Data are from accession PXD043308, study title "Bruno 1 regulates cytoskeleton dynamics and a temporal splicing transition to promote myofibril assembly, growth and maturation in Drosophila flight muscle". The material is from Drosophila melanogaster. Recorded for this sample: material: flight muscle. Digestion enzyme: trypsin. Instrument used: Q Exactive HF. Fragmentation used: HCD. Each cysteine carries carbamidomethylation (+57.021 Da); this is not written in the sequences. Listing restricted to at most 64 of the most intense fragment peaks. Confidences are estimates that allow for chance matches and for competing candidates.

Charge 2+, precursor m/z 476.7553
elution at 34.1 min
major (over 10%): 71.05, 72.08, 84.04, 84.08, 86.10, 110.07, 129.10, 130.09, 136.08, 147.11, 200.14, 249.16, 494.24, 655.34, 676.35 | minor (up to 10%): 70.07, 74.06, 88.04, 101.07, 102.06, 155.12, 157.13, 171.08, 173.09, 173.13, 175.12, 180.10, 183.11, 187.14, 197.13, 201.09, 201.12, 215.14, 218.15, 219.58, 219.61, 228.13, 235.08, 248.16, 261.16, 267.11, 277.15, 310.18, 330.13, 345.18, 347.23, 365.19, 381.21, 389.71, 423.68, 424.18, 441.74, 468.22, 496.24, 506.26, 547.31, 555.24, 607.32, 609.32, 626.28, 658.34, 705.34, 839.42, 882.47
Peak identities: imm. V (72.08); imm. T (74.06); imm. E-H2O (84.04); imm. K-NH3 (84.08); imm. L/I (86.10); imm. E (102.06); y1-H2O+ (129.10); y1-NH3+ (130.09); imm. Y (136.08); y1+ (147.11); int. EA-CO (173.09); int. VT-CO (173.13); int. VT-H2O (183.11); int. EA (201.09); int. VT (201.12); y2+ (248.16); a2+ (249.16); b2+ (277.15); int. EAE (330.13); y3+ (347.23); y5+ (547.31); y6-H2O+ (658.34); y6+ (676.35); b6+ (705.34); y7+ (839.42)
Potential peptides:
1) LYEAEVTK (firm)
Modifications: none | Molecular formula: C43H69N9O15 | Calculated mass: 951.4913 Da | Bond coverage: 6 of 7 | From protein: Aminomethyltransferase (Gcst, Q5BII9) | Protein's organism: Drosophila melanogaster | Precursor neutral mass: 951.496 Da